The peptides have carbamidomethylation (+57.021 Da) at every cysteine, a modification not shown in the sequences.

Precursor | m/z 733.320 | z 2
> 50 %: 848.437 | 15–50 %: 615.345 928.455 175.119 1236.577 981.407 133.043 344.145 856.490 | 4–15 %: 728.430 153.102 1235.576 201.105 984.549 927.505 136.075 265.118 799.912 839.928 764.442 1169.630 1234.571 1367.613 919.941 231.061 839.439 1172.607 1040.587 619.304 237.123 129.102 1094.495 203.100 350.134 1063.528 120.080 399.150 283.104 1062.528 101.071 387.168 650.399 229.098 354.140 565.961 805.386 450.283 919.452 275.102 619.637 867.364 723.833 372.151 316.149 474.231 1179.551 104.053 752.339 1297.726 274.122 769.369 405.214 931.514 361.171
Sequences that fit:
- EGNAINDFMSPDR | 0.90
Modifications: none | Formula: C60H92N18O23S | Theoretical neutral mass: 1464.6303 Da | Cleavages seen: 6 of 12 | Order not fixed by the main ion series: E1-A4, F8-M9, S10-D12
Fragment ions:
ion	m/z
Imm-M	104.053
Imm-F	120.080
y1	175.119
b3-H2O	283.104
b4-H2O	354.140
b4	372.151
y4	474.231
y6	752.339
y7	867.364
y8	981.407
y9	1094.495

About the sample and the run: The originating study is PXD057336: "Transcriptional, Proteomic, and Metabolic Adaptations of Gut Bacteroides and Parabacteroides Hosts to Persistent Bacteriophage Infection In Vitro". Cleavage enzyme: trypsin. Instrument and fragmentation method: Orbitrap Exploris 480, HCD.